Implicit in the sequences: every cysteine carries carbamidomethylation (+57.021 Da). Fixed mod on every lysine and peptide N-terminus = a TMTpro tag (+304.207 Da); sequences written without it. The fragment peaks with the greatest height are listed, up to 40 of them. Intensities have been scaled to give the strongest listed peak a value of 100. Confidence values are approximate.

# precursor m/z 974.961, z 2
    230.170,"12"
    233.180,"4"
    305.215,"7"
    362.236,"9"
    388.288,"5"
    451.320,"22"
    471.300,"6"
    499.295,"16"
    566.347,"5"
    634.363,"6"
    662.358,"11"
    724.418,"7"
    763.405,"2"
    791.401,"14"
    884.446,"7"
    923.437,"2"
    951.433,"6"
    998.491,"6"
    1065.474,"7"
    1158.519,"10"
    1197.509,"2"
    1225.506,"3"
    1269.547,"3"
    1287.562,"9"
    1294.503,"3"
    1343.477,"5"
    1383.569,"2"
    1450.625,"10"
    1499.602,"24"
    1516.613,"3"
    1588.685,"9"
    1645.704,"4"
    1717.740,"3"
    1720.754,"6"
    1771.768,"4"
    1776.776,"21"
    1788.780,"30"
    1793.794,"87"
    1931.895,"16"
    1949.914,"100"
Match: GHYECNCGTDK - confident, 99%
Modifications: only the fixed ones | Formula: C68[13C]14H127N19[15N]4O27S2 | Calculated monoisotopic mass: 1947.9064 Da | Matched intensity: 34% | Protein match: Titin (TTN, A0A9F5I8Y1) | Residues: 11021-11031 | Observed mass: 1947.907 Da
Annotation: y1 451.320, b2 499.295, b4 791.401, b3 662.358, y7 1158.519, y9 1450.625, y8 1287.562, b1 362.236, cleaved tag 305.215, b6 1065.474, y4 724.418, y5 884.446, y6 998.491, b5 951.433, a3 634.363, a2 471.300, y2 566.347, b7 1225.506, y8-H2O 1269.547, a4 763.405, a5 923.437, b9 1383.569, a7 1197.509

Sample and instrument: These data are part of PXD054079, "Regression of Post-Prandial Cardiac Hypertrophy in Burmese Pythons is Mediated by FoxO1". The sample under study is from Python bivittatus. The proteins were cleaved with trypsin. What were the spectra measured on? Q Exactive HF-X. Where isotope peaks gave a fragment's charge, it was converted to its singly charged m/z.